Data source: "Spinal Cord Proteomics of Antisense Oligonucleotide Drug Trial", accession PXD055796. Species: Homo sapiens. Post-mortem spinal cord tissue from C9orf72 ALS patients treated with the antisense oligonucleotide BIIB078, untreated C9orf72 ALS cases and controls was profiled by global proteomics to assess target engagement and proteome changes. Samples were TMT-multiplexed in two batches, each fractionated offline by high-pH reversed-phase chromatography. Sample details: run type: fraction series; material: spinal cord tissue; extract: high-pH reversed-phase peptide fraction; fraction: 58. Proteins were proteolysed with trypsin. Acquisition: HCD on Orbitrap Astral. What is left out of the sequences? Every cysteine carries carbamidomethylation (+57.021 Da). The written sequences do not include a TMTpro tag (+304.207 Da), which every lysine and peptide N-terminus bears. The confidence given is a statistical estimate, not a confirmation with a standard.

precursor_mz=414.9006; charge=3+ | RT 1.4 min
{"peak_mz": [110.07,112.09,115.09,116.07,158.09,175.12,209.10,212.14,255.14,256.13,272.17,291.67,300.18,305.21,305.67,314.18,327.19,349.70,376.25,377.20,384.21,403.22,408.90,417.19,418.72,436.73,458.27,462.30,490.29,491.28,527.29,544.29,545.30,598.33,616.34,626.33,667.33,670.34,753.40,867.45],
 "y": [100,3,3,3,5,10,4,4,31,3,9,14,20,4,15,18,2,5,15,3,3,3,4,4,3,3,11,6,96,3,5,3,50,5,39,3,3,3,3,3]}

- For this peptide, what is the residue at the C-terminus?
  R, arginine.

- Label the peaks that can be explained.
  110.07 [imm. H] | 112.09 [imm. R-NH3] | 158.09 [y1-NH3+] | 175.12 [y1+] | 209.10 [internal-HA] | 255.14 [y2-NH3+] | 272.17 [y2+] | 305.21 [tag ion] | 305.67 [b3-NH3++] | 314.18 [b3++] | 349.70 [b4++] | 376.25 [b1+] | 377.20 [y7++] | 384.21 [b5-H2O++] | 408.90 [precursor-H2O+++] | 436.73 [b6++] | 458.27 [y4+] | 462.30 [a2+] | 490.29 [b2+] | 527.29 [y5-H2O+] | 545.30 [y5+] | 598.33 [y6-H2O+] | 616.34 [y6+] | 753.40 [y7+] | 867.45 [y8+]

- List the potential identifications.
  - ANHASSVPR (confident)

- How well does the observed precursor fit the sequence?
  Theory gives m/z 414.9007; the error is then -0.1 ppm.